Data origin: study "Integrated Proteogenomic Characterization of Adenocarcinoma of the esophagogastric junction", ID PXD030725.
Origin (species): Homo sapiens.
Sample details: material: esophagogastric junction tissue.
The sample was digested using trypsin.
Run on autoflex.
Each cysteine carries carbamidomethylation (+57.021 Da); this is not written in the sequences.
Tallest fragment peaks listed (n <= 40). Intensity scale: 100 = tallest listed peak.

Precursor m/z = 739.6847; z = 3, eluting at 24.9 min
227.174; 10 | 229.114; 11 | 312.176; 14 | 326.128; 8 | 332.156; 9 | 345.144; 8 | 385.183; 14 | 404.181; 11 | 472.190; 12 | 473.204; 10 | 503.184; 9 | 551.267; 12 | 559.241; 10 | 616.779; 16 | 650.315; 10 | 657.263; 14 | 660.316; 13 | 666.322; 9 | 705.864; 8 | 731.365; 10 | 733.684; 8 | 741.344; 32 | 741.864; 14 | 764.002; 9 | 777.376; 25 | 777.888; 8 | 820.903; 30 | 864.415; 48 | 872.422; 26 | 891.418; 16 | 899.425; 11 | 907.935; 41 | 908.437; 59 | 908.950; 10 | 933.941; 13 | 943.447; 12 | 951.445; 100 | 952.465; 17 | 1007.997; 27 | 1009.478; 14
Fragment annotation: 312.176 (y2); 872.422 (y8); 1009.478 (y9); 777.376 (y15^2); 820.903 (y16^2); 864.415 (y17^2); 907.935 (y18^2); 951.445 (y19^2); 1007.997 (y20^2); 899.425 (y18-NH3^2); 559.241 (b6-H2O); 733.684 (prec-H2O^3); 908.437 (y18^2 iso1)
Possible identities:
  SDLSSSSGSLSLSHGSSSLEHR: 90%
Mods: none
Formula: C88H145N29O38
Cleavages seen: 9 of 21
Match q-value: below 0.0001
Organism: Homo sapiens
Neutral mass: 2216.032 Da
Residues whose order the peaks leave open: S1-D2, G8-S13, G15-E20, H21-R22